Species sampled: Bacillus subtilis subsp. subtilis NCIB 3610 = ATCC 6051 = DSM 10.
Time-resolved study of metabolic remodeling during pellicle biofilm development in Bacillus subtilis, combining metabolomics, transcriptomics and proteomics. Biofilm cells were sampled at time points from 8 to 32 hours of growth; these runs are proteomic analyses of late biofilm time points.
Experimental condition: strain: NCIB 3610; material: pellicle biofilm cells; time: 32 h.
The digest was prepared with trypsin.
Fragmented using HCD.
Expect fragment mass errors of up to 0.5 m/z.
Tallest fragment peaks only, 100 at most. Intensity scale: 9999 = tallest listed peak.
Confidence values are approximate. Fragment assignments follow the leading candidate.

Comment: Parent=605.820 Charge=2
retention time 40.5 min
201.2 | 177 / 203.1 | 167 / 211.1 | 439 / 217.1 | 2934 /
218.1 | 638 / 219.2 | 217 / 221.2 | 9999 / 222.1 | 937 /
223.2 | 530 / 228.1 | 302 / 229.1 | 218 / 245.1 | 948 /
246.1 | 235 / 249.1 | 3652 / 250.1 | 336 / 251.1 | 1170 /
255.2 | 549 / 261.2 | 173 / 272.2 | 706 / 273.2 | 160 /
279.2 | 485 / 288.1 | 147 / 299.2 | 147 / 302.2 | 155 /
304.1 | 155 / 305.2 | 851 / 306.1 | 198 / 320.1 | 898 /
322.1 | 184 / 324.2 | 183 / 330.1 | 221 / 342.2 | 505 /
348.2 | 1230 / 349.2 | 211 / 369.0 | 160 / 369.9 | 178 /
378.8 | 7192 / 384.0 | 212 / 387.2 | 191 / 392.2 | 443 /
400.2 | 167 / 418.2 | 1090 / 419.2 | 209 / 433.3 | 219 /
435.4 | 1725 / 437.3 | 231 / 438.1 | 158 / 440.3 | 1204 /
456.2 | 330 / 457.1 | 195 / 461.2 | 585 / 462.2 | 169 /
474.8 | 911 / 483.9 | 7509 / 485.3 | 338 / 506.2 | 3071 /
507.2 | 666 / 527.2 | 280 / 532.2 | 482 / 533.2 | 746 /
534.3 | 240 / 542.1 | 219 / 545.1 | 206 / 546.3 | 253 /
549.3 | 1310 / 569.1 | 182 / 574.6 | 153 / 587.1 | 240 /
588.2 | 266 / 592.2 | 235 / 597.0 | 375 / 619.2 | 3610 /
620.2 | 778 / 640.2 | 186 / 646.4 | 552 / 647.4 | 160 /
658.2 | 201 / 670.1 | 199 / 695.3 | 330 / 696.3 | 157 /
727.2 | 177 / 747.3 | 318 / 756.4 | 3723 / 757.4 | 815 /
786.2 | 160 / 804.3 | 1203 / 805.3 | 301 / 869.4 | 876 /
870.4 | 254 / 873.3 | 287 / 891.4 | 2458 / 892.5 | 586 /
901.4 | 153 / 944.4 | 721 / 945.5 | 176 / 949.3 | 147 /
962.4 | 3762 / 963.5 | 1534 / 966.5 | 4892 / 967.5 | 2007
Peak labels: 218.1 -> y2+ +AK; 305.2 -> y3+ +S; 418.2 -> y4+ +L; 533.2 -> y5+ +D; 646.4 -> y6+ +L; 747.3 -> y7+ +T; 804.3 -> y8+ +G; 891.4 -> y9+ +S; 962.4 -> y10+ +A; 249.1 -> b2+ +TF; 320.1 -> b3+ +A; 944.4 -> y10-H2O+; 221.2 -> a2+; 419.2 -> y4+ isotope; 534.3 -> y5+ isotope; 647.4 -> y6+ isotope; 805.3 -> y8+ isotope; 892.5 -> y9+ isotope; 963.5 -> y10+ isotope
Putative peptide: TFASGTLDLSAK
Estimated probability: 0.99
Intensity explained: 32%
Bond coverage: 9 of 11
Organism: Bacillus subtilis
Measured neutral mass: 1209.625 Da
Order not shown by the fragments: T1-F2, A11-K12